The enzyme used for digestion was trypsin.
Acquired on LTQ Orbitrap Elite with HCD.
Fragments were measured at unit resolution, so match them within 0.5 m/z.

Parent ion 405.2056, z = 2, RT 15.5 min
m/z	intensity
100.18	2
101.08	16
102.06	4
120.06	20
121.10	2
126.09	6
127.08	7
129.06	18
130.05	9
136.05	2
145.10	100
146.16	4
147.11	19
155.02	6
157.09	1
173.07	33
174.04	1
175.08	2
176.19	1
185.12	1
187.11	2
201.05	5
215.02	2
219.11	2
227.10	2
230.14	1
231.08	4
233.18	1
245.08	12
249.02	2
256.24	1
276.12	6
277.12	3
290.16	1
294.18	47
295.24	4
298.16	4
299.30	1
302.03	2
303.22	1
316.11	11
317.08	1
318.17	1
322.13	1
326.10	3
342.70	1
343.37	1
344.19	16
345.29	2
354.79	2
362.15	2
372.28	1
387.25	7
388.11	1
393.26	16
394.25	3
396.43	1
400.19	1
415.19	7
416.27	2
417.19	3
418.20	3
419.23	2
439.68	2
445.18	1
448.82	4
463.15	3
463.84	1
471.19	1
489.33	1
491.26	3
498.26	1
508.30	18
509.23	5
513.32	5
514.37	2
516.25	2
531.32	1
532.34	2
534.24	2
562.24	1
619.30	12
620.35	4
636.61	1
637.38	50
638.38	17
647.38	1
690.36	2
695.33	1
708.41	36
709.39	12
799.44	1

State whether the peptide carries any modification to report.
None.

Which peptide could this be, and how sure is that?
#1 TAEDVFK (confident, 99%)

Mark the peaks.
147.11 -> y1 +K, 294.18 -> y2 +F, 393.26 -> y3 +V, 508.30 -> y4 +D, 637.38 -> y5 +E, 708.41 -> y6 +A, 354.79 -> y6^2, 173.07 -> b2 +TA, 417.19 -> b4 +ED, 516.25 -> b5 +V, 129.06 -> y1-H2O, 276.12 -> y2-H2O, 491.26 -> y4-NH3, 619.30 -> y5-H2O, 690.36 -> y6-H2O, 155.02 -> b2-H2O, 145.10 -> a2, 120.06 -> F immonium, 394.25 -> y3 iso1, 509.23 -> y4 iso1, 638.38 -> y5 iso1, 709.39 -> y6 iso1

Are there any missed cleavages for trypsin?
None.

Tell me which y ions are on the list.
y1, y2, y3, y4, y5 and y6.

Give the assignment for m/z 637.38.
The signal at m/z 637.38 is annotated y5: the last 5 residues (EDVFK), charge 1+.

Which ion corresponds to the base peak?
m/z 145.10 is assigned as a2, that is, the first 2 residues (TA), charge 1+, minus CO.